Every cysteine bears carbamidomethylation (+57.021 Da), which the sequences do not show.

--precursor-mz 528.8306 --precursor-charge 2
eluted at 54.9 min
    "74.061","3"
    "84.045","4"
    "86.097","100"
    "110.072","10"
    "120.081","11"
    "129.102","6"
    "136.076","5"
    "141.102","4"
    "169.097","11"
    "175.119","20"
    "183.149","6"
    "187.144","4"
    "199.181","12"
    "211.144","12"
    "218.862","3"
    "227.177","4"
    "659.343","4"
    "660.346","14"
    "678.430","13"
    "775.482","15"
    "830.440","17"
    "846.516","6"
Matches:
1. IPAPPLPPVR [90%]
Modifications: none | Elemental formula: C51H85N13O11 | Mass error: -2.4 ppm | Share of listed intensity explained: 66% | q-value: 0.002 | Precursor neutral mass: 1055.647 Da
Peak identities:
y1 175.12
y6 678.43
y7 775.48
y8 846.52
b2 211.14
a2 183.15
internal PA-28 141.10
internal PA 169.10
imm. L/I 86.10

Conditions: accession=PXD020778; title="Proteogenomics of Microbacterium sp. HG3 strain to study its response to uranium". Sample: Microbacterium sp. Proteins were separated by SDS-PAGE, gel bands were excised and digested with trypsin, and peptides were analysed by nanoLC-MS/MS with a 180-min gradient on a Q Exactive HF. Recorded for this sample: strain: HG3. Protease: trypsin. MS used: Q Exactive HF.